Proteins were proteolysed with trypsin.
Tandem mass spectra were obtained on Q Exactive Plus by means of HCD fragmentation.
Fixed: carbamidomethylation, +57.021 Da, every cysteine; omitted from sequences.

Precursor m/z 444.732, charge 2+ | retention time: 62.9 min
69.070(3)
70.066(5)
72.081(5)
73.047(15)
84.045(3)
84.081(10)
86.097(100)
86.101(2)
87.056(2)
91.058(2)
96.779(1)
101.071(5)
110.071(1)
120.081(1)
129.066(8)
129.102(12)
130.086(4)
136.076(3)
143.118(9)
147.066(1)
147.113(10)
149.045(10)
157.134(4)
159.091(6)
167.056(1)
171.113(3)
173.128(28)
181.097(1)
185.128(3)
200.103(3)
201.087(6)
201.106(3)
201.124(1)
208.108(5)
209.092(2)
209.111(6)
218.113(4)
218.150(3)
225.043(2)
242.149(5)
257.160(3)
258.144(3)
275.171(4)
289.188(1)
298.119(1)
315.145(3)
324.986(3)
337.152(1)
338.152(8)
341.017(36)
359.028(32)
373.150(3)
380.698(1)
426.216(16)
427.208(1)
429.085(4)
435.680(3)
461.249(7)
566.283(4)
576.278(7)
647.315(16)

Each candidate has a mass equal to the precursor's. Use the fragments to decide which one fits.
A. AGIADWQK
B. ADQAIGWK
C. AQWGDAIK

Answer: A
How many b and y ions match? 8 for A, 1 for B and 2 for C.

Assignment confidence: 0.99
Peaks accounted for:
m/z 84.045: imm Q-NH3
m/z 84.081: imm K-NH3
m/z 86.097: imm L/I
m/z 101.071: a2
m/z 129.066: b2
m/z 129.102: y1-H2O
m/z 130.086: y1-NH3
m/z 147.113: y1
m/z 159.091: imm W
m/z 242.149: b3
m/z 257.160: y2-H2O
m/z 258.144: y2-NH3
m/z 275.171: y2
m/z 373.150: int ADW
m/z 380.698: y6 2+
m/z 461.249: y3
m/z 576.278: y4
m/z 647.315: y5